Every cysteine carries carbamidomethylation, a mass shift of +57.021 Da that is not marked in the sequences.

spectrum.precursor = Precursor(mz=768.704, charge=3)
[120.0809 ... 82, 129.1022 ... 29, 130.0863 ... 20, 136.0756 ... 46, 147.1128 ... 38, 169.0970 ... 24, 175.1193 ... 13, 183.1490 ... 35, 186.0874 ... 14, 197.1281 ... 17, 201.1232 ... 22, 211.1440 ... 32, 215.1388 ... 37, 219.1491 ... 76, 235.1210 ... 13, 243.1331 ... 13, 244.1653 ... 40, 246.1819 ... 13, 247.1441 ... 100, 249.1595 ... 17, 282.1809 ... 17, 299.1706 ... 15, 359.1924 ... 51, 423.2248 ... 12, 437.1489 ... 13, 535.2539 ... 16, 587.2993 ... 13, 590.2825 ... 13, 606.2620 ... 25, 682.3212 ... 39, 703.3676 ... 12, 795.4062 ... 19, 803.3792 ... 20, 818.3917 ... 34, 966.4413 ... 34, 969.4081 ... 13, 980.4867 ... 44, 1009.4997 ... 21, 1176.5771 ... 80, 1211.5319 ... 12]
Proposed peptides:
* EIPHQNEFSELGQIFCEVK | fairly confident, 90%
Modifications: only the fixed ones
Monoisotopic mass: 2303.0892 Da
Backbone bonds with an ion: 8 of 18
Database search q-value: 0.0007
Precursor neutral mass: 2303.090 Da
Peak labels: 120.0809 -> imm(F), 129.1022 -> y1-H2O, 130.0863 -> y1-NH3, 147.1128 -> y1, 215.1388 -> a2, 243.1331 -> b2, 246.1819 -> y2, 299.1706 -> int(LGQ), 437.1489 -> int(FCE), 535.2539 -> y4, 587.2993 -> b5-H2O, 606.2620 -> int(PHQNE), 682.3212 -> y5, 795.4062 -> y6, 803.3792 -> b14-NH3^2, 980.4867 -> y8, 1211.5319 -> b10

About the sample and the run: Species listed for the study: Spodoptera frugiperda and Trichoplusia ni. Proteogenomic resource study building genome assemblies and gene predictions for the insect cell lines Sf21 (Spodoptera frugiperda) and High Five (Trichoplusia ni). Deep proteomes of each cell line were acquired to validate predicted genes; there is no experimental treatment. Sample conditions: strain: Sf21; material: cells; extract: tryptic peptides, high pH reversed-phase prefractionated; method: MaxQuant Andromeda peak list, HCD FTMS. Protease: trypsin. The software merged each recognised isotope cluster into one peak at charge 1.